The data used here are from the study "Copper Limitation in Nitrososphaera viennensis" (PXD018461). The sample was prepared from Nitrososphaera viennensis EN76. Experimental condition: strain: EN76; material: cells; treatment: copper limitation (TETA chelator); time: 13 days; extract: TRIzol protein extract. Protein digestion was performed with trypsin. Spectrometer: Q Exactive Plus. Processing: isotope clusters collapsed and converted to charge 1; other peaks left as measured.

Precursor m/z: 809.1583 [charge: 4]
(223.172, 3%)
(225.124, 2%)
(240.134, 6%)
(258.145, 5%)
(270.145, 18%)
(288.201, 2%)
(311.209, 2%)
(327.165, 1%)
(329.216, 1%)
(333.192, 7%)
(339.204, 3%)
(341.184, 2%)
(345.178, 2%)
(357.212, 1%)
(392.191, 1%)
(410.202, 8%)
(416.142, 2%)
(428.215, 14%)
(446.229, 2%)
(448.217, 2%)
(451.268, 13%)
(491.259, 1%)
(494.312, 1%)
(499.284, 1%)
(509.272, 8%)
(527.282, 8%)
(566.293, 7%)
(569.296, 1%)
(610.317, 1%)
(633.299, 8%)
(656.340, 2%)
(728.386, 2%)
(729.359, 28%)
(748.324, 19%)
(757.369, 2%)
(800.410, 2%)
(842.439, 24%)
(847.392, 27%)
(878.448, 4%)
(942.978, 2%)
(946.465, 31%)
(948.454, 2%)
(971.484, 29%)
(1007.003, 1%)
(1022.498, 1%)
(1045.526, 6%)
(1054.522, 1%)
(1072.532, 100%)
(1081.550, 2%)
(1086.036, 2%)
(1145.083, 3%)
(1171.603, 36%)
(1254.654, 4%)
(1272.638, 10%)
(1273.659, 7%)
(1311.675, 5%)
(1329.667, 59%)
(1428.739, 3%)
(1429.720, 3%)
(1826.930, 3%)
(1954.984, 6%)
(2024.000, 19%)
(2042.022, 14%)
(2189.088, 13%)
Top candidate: KVLSNADVDEIERASQAGASFVVVDANDWK, probability 90%
Chemical formula: C140H221N39O49
Monoisotopic mass: 3232.6000 Da
Mass error: +1.3 ppm
Backbone bonds with an ion: 12 of 29
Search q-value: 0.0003
Source protein: 3-dehydroquinate synthase (aroB, A0A060HMI7)
Residues: 94-123
Species: Nitrososphaera viennensis
Precursor neutral mass: 3232.604 Da
Peak identities:
y8	946.465
y7	847.392
b20-H2O	2024.000
y6	748.324
b20	2042.022
b21	2189.088
y5	633.299
y2	333.192
y9	1045.526
b19	1954.984
b16++	878.448
b17	1826.930
internal DAND	416.142
y3	448.217
b7	728.386
b21-H2O++	1086.036